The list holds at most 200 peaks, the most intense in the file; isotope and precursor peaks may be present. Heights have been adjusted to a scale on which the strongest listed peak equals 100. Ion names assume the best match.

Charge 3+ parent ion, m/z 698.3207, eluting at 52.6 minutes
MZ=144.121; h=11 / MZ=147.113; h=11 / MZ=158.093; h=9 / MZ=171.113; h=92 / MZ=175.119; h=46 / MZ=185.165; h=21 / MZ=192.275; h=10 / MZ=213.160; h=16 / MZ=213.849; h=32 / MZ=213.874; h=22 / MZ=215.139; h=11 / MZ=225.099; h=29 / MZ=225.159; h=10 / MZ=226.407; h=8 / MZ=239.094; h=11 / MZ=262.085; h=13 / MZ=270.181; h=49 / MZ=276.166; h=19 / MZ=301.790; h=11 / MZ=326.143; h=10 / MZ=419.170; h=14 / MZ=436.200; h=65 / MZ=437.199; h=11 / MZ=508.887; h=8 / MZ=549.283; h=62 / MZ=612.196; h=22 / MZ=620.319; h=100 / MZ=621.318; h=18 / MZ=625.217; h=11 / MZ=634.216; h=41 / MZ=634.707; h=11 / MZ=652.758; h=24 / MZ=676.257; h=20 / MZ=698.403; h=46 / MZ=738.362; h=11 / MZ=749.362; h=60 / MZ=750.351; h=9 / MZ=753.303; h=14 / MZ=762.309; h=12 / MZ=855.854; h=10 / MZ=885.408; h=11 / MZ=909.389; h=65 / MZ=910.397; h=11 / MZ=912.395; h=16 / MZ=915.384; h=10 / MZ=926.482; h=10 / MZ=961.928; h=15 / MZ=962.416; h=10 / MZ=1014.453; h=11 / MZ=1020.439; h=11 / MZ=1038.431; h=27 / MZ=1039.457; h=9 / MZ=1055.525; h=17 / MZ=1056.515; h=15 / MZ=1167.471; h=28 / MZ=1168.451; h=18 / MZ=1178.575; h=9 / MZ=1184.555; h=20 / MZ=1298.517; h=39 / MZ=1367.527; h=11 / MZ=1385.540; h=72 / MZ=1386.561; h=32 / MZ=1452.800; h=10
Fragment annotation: 175.119 [y1 +R], 276.166 [y2 +T], 436.200 [y3 +C[Carbamidomethyl]], 549.283 [y4 +L], 620.319 [y5 +A], 749.362 [y6 +E], 909.389 [y7 +C[Carbamidomethyl]], 1038.431 [y8 +E], 1167.471 [y9 +E], 1298.517 [y10 +M], 1385.540 [y11 +S], 855.854 [y14^2+ +TSH], 912.395 [y15^2+ +L], 961.928 [y16^2+ +V], 171.113 [b2 +AV], 270.181 [b3 +V], 926.482 [b9], 1055.525 [b10 +E], 1184.555 [b11 +E], 158.093 [y1-17], 419.170 [y3-17], 1020.439 [y8-18], 1367.527 [y11-18], 753.303 [y12-17^2+], 185.165 [internal VL-28], 213.160 [internal VL], 215.139 [internal LT], 225.099 [internal SH], 262.085 [internal C[Carbamidomethyl]T], 621.318 [y5 isotope], 910.397 [y7 isotope]
Possible identities: {"AVVLTSHSMEEC[Carbamidomethyl]EALC[Carbamidomethyl]TR": "very strong, 99%"}
Modified residues: carbamidomethylation on C12 and carbamidomethylation on C16; Elemental formula: C84H141N25O31S3; Cleavages seen: 14 of 17; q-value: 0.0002; Neutral mass: 2091.940 Da; Residues the ladder does not order: A1-V2, T5-H7

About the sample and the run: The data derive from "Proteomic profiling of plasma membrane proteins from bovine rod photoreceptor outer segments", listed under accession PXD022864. Species listed for the study: Bos taurus and Mus musculus. Conditions of this sample: material: retina serial section; section number: 2. The protein sample was treated with trypsin for digestion. Instrument used: Q Exactive HF. Fragmentation used: HCD.